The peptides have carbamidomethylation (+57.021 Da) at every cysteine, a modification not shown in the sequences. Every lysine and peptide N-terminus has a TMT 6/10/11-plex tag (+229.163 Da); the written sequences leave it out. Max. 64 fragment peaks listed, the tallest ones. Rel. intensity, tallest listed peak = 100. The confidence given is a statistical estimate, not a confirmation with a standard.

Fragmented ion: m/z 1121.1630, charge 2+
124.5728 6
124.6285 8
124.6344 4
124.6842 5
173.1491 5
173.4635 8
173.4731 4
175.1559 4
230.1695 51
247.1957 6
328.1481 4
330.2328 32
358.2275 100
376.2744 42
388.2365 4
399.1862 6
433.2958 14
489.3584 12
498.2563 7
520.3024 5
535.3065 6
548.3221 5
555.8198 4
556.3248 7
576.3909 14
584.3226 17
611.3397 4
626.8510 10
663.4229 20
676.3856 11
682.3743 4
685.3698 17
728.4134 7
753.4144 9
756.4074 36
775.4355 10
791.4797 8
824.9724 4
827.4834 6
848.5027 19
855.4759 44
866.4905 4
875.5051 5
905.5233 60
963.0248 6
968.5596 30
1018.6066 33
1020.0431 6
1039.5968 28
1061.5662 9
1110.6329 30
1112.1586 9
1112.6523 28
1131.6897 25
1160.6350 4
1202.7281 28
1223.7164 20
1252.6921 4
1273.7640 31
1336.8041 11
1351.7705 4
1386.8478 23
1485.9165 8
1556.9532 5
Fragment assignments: cleaved tag (230.17) | internal-PET (328.15) | a1 (330.23) | b1 (358.23) | y1 (376.27) | internal-PETA (399.19) | y2 (489.36) | internal-PETAV (498.26) | a3 (556.32) | y3 (576.39) | b3 (584.32) | internal-PETAVL (611.34) | y4 (663.42) | b4 (685.37) | a5 (728.41) | b5 (756.41) | y5 (791.48) | a6 (827.48) | y6 (848.50) | b6 (855.48) | y7 (905.52) | b7 (968.56) | y8 (1018.61) | b8 (1039.60) | b9 (1110.63) | precursor-H2O++ (1112.16) | precursor-NH3++ (1112.65) | y9 (1131.69) | y10 (1202.73) | b10 (1223.72) | y11 (1273.76) | b11 (1336.80) | y12 (1386.85) | y13 (1485.92) | y14 (1556.95)
Candidate: QPETAVLAALLGGQSSIK (prob. 0.99)
Mods: only the fixed ones
Theoretical neutral mass: 2240.3146 Da
Backbone bonds with an ion: 16 of 17
Taxon: Chaetomium thermophilum

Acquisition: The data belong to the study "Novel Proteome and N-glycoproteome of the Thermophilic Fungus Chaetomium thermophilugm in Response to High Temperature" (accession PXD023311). The sample was taken from Thermochaetoides thermophila. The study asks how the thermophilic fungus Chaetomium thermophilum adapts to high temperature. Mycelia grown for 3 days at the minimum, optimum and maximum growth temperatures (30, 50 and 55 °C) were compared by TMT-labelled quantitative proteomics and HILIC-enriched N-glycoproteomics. Conditions of this sample: strain: CGMCC 3.17990; material: mycelium; medium: CCM medium; time: 3 days growth; temperature: 30, 50 and 55 °C mixed in one TMT set; fraction: 4. The digest was prepared with trypsin. Measured on Q Exactive Plus (HCD).